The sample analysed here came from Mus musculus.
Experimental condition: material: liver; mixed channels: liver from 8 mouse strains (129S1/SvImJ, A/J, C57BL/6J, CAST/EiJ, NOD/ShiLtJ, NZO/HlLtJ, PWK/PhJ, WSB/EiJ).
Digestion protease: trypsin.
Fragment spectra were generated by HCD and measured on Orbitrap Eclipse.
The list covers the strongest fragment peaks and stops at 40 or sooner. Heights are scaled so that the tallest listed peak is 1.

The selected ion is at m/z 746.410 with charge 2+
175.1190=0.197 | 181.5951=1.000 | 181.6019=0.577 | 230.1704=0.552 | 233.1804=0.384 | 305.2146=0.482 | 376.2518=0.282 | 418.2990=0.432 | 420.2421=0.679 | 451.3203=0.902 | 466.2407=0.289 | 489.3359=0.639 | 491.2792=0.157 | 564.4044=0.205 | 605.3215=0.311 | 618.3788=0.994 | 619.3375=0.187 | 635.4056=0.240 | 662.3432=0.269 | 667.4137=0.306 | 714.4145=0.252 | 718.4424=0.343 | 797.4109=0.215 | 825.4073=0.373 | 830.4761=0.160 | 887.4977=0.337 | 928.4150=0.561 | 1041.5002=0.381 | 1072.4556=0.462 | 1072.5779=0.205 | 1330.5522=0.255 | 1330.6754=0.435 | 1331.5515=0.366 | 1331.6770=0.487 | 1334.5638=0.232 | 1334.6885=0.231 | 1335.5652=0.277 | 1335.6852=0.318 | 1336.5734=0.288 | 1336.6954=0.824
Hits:
1) (+304.21)-DANGYCIK(+304.21) [0.99]
PTMs: a TMTpro tag on the N-terminus and a TMTpro tag on K8 | Elemental formula: C53[13C]14H108N12[15N]4O19S | Calculated monoisotopic mass: 1490.8048 Da | Intensity explained: 34% | Cleavages seen: 7 of 7 | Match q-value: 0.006 | Protein's organism: Mus musculus
Annotated peaks:
  305.2146 whole tag
  420.2421 b(1)
  451.3203 y(1)
  491.2792 b(2)
  564.4044 y(2)
  605.3215 b(3)
  662.3432 b(4)
  667.4137 y(3)
  797.4109 a(5)
  825.4073 b(5)
  830.4761 y(4)
  887.4977 y(5)
  928.4150 b(6)
  1041.5002 b(7)
  1072.5779 y(7)